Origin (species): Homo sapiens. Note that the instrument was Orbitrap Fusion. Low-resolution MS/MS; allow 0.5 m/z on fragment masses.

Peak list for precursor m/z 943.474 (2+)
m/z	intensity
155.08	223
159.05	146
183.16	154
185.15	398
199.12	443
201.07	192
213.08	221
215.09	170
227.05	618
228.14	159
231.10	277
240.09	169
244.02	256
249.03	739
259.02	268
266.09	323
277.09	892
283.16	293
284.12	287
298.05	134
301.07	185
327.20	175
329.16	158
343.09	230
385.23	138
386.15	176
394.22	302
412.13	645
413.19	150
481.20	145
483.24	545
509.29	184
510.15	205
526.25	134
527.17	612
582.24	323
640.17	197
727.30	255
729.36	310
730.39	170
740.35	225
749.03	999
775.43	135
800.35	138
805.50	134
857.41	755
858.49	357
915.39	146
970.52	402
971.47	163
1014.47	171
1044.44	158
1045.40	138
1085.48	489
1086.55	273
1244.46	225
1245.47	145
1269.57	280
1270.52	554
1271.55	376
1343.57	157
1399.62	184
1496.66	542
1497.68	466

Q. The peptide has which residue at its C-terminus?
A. Lysine [K].

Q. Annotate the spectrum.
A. y1 +K(+8.01) (155.08), y2 +Q (283.16), y3 +E (412.13), y4 +A (483.24), y5 +V (582.24), y6 +F (729.36), y7 +A (800.35), y8 +G (857.41), y9 +I (970.52), y10 +D (1085.48), y12 +GQ (1270.52), y13 +E (1399.62), y14 +P (1496.66), y14^2+ (749.03), y15^2+ +L (805.50), b2 +EF (277.09), y2-17 (266.09), y3-18 (394.22), b2-18 (259.02), a2 (249.03), y3 13C (413.19), y6 13C (730.39), y8 13C (858.49), y9 13C (971.47), y12 13C (1271.55), y14 13C (1497.68)

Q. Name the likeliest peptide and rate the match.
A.
  EFLPEGQDIGAFVAEQK(+8.01) - 0.99

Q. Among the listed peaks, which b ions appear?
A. b2.

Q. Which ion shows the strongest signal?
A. mz=749.03; ion=y14^2+; description=the last 14 residues (PEGQDIGAFVAEQK), charge 2+

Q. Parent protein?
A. Eukaryotic translation initiation factor 4 gamma 1 (EIF4G1, Q04637), residues 1405 to 1421.